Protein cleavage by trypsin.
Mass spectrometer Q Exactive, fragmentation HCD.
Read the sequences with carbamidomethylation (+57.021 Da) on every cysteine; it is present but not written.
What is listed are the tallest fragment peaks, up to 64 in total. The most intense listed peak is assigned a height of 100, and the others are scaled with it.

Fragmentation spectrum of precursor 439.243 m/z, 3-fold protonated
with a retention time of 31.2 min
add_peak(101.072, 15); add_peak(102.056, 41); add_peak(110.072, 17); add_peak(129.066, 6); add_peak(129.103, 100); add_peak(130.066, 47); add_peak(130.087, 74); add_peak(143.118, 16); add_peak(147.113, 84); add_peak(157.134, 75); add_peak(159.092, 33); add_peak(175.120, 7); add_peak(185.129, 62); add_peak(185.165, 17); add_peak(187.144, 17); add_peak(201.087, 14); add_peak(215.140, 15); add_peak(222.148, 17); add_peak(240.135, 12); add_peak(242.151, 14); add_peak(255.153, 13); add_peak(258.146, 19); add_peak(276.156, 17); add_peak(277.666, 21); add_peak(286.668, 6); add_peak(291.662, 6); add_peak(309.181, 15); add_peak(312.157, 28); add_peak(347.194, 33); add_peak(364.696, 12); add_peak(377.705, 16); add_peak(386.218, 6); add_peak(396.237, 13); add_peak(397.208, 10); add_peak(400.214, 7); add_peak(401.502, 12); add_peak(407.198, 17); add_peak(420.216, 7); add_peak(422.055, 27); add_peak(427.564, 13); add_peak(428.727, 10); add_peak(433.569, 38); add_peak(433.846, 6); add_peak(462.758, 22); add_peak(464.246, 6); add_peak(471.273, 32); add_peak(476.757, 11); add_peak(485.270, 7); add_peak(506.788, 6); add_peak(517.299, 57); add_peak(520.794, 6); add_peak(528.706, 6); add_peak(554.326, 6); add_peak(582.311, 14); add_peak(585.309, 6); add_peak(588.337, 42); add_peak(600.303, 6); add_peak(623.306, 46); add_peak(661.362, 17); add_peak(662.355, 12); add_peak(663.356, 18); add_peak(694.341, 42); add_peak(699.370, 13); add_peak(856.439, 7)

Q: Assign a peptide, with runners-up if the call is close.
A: RKWEQAGIAEK, very strong

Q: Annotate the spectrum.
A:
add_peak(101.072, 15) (Imm-Q); add_peak(102.056, 41) (Imm-E); add_peak(110.072, 17) (none); add_peak(129.066, 6) (int AG); add_peak(129.103, 100) (y1-H2O); add_peak(130.066, 47) (y2-NH3²⁺); add_peak(130.087, 74) (y1-NH3); add_peak(143.118, 16) (none); add_peak(147.113, 84) (y1); add_peak(157.134, 75) (int IA-CO); add_peak(159.092, 33) (Imm-W); add_peak(175.120, 7) (none); add_peak(185.129, 62) (int IA); add_peak(185.165, 17) (none); add_peak(187.144, 17) (none); add_peak(201.087, 14) (int AE); add_peak(215.140, 15) (none); add_peak(222.148, 17) (none); add_peak(240.135, 12) (none); add_peak(242.151, 14) (int AGI); add_peak(255.153, 13) (none); add_peak(258.146, 19) (y2-H2O); add_peak(276.156, 17) (y2); add_peak(277.666, 21) (none); add_peak(286.668, 6) (none); add_peak(291.662, 6) (b4-H2O²⁺); add_peak(309.181, 15) (none); add_peak(312.157, 28) (none); add_peak(347.194, 33) (y3); add_peak(364.696, 12) (b5²⁺); add_peak(377.705, 16) (none); add_peak(386.218, 6) (none); add_peak(396.237, 13) (none); add_peak(397.208, 10) (none); add_peak(400.214, 7) (b6²⁺); add_peak(401.502, 12) (none); add_peak(407.198, 17) (none); add_peak(420.216, 7) (b7-NH3²⁺); add_peak(422.055, 27) (none); add_peak(427.564, 13) (none); add_peak(428.727, 10) (b7²⁺); add_peak(433.569, 38) (parent-NH3³⁺); add_peak(433.846, 6) (none); add_peak(462.758, 22) (none); add_peak(464.246, 6) (none); add_peak(471.273, 32) (none); add_peak(476.757, 11) (b8-NH3²⁺); add_peak(485.270, 7) (b8²⁺); add_peak(506.788, 6) (none); add_peak(517.299, 57) (y5); add_peak(520.794, 6) (b9²⁺); add_peak(528.706, 6) (none); add_peak(554.326, 6) (none); add_peak(582.311, 14) (b4-H2O); add_peak(585.309, 6) (b10²⁺); add_peak(588.337, 42) (y6); add_peak(600.303, 6) (none); add_peak(623.306, 46) (none); add_peak(661.362, 17) (none); add_peak(662.355, 12) (none); add_peak(663.356, 18) (none); add_peak(694.341, 42) (none); add_peak(699.370, 13) (y7-NH3); add_peak(856.439, 7) (b7)

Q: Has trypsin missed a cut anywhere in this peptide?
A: Cleavage did not occur after R1 and K2; the total is 2.

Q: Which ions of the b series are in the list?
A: b5, b6, b7, b8, b9 and b10.

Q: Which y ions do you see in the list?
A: y1, y2, y3, y5 and y6.